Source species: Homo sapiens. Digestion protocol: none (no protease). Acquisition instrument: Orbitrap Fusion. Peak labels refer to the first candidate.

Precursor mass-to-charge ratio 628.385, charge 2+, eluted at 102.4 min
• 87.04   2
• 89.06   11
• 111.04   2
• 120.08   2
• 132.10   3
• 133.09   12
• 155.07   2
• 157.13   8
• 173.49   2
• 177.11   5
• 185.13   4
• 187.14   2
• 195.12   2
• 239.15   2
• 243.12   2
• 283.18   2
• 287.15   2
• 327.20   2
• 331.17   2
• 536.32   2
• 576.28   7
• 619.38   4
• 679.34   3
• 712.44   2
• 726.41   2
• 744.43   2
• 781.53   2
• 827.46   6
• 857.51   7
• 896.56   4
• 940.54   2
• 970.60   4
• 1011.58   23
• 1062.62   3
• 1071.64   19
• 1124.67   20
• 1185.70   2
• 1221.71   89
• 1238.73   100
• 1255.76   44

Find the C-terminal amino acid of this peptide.
Leucine or isoleucine, symbol L/I.

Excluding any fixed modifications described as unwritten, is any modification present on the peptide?
No, none to report.

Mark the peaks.
132.10: y1
157.13: a2
185.13: b2
536.32: y9²⁺
619.38: parent-H2O²⁺
726.41: y6-H2O
744.43: y6
781.53: b7
857.51: y7
896.56: b8
970.60: y8
1011.58: b9
1071.64: y9
1124.67: b10
1255.76: parent

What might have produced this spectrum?
AITILRIDDLI
Chance of being right: 99%

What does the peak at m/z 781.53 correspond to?
The m/z 781.53 peak is b7, meaning the first 7 residues (AITILRI), charge 1+.

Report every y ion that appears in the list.
y1, y6, y7, y8 and y9.